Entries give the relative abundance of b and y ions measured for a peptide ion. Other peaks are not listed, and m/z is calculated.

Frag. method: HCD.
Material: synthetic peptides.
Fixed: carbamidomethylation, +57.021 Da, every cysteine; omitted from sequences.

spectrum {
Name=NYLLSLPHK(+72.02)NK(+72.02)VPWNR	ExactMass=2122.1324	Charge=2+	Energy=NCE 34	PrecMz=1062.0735
m/z;Intensität;Zuordnung
175.119;150;y1
278.114;403;b2
289.162;30;y2
391.198;590;b3
475.241;33;y3
504.282;57;b4
572.294;673;y4
591.314;56;b5
661.852;94;y9++
671.362;98;y5
710.378;165;y10++
766.920;33;y11++
866.978;26;y13++
871.478;71;y6
985.521;198;y7
1185.637;149;y8
1322.696;62;y9
1419.749;999;y10
1452.785;27;b11
1532.833;104;y11
1551.853;61;b12
1619.865;187;y12
1732.949;89;y13
}

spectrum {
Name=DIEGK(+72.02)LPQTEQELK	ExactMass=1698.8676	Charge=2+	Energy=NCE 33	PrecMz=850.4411
m/z;Intensität;Zuordnung
147.113;356;y1
229.118;150;b2
260.197;794;y2
358.161;65;b3
389.239;602;y3
415.182;175;b4
517.298;47;y4
615.298;131;b5
747.388;81;y6
972.500;999;y8
1085.584;235;y9
1342.721;113;y11
}

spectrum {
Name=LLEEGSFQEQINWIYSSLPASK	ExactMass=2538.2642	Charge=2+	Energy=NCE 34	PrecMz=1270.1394
m/z;Intensität;Zuordnung
147.113;83;y1
227.175;179;b2
234.145;186;y2
305.182;54;y3
356.218;61;b3
402.235;999;y4
515.319;99;y5
602.351;137;y6
689.383;190;y7
852.446;340;y8
904.441;47;b8
965.530;103;y9
1033.484;44;b9
1151.609;64;y10
1265.652;147;y11
1378.737;104;y12
}

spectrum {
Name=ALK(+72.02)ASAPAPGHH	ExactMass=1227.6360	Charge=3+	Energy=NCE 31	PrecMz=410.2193
m/z;Intensität;Zuordnung
156.077;760;y1
185.128;65;b2
224.109;374;y4++
259.627;2;y5++
272.160;121;b5++
293.136;141;y2
307.679;7;b6++
308.154;218;y6++
343.672;18;y7++
350.157;109;y3
356.205;16;b7++
385.245;273;b3
387.188;2;y8++
422.707;3;y9++
440.250;2;b9++
447.210;999;y4
456.282;96;b4
518.247;183;y5
522.765;12;y10++
537.291;3;b11++
543.314;100;b5
579.307;15;y11++
614.351;288;b6
615.300;137;y6
686.337;8;y7
711.404;11;b7
773.369;19;y8
782.441;4;b8
844.406;10;y9
936.515;1;b10
}

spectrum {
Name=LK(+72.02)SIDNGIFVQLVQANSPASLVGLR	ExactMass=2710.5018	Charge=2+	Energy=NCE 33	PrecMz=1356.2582
m/z;Intensität;Zuordnung
175.119;317;y1
288.203;165;y2
314.207;318;b2
345.224;311;y3
401.239;266;b3
812.499;645;y8
899.531;442;y9
1013.574;467;y10
1084.611;862;y11
1212.660;999;b23++
1212.670;999;y12
1287.694;197;b11
1311.738;650;y13
1424.822;587;y14
1552.881;685;y15
1651.949;440;y16
1799.017;689;y17
}

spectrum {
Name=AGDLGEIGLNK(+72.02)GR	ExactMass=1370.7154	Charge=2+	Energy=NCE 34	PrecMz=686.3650
m/z;Intensität;Zuordnung
129.066;203;b2
175.119;813;y1
232.140;145;y2
244.093;803;b3
357.177;120;b4
414.198;106;b5
432.257;114;y3
543.241;136;b6
546.299;154;y4
716.405;999;y6
829.489;625;y7
958.532;263;y8
1015.553;524;y9
}